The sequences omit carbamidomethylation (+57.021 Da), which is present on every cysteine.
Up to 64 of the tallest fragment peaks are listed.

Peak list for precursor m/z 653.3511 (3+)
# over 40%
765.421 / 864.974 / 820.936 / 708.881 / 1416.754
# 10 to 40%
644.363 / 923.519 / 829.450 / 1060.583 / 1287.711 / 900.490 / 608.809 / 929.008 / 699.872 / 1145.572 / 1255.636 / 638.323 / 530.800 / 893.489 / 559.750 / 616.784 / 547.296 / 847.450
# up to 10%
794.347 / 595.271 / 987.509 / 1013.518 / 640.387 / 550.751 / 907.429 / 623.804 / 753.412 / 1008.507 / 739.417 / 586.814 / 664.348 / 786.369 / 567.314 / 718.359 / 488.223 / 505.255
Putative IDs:
1. TGAAQIEGGIHGLVSYEKK (99%)
Theoretical neutral mass: 1957.0269 Da; Precursor error: +2.3 ppm; Cleavages seen: 11 of 18; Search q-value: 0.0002
Labelled peaks: 530.800 [y9++]; 567.314 [y4+]; 644.363 [y12++]; 699.872 [y13-H2O++]; 708.881 [y13++]; 753.412 [y6+]; 765.421 [y14++]; 820.936 [y15-NH3++]; 829.450 [y15++]; 864.974 [y16++]; 900.490 [y17++]; 923.519 [y8+]; 929.008 [y18++]; 1060.583 [y9+]; 1287.711 [y12+]; 1416.754 [y13+]

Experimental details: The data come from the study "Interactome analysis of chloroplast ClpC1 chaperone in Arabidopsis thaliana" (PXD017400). Organism(s): Arabidopsis thaliana. Recorded for this sample: material: rosette leaf, StrepTactin affinity eluate. Protein digestion was performed with trypsin. Source instrument: Q Exactive.